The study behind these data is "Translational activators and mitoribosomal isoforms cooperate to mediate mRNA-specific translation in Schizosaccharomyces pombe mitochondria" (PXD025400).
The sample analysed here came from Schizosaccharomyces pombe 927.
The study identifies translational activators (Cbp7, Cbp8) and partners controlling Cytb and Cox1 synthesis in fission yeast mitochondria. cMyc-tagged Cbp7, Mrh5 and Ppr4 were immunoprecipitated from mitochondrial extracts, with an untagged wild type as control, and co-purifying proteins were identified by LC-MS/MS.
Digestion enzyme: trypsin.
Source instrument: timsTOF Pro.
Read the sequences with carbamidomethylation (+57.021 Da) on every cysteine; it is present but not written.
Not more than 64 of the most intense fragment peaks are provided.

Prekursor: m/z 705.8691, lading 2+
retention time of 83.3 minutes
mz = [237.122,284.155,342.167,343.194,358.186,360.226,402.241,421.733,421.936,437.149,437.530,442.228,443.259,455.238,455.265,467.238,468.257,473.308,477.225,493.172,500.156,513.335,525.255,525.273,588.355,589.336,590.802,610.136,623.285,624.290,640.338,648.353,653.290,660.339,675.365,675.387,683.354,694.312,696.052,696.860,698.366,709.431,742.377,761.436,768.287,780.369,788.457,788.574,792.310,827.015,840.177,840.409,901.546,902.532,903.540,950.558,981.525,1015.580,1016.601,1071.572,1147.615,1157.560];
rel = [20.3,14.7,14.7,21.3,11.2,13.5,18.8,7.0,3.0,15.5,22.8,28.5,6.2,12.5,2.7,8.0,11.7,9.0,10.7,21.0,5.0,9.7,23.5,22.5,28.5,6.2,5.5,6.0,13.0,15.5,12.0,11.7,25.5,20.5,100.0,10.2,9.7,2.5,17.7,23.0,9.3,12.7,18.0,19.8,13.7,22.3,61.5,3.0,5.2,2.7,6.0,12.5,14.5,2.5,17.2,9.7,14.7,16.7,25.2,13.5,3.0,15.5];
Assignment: TYMNILSDINVK
Confidence: confident, 99%
Modified residues: none
Elemental formula: C62H103N15O20S
Monoisotopic mass: 1409.7225 Da
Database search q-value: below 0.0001
Observed mass: 1409.724 Da
Residues whose order the peaks leave open: T1-M3, S7-D8, N10-K12
Assignments: 237.12 = a2 | 343.19 = y3-NH3 | 360.23 = y3 | 442.23 = internal-DINV | 473.31 = y4 | 493.17 = b4-NH3 | 623.29 = b5 | 675.37 = y6 | 696.86 = parent-H2O++ | 788.46 = y7 | 901.55 = y8 | 1015.58 = y9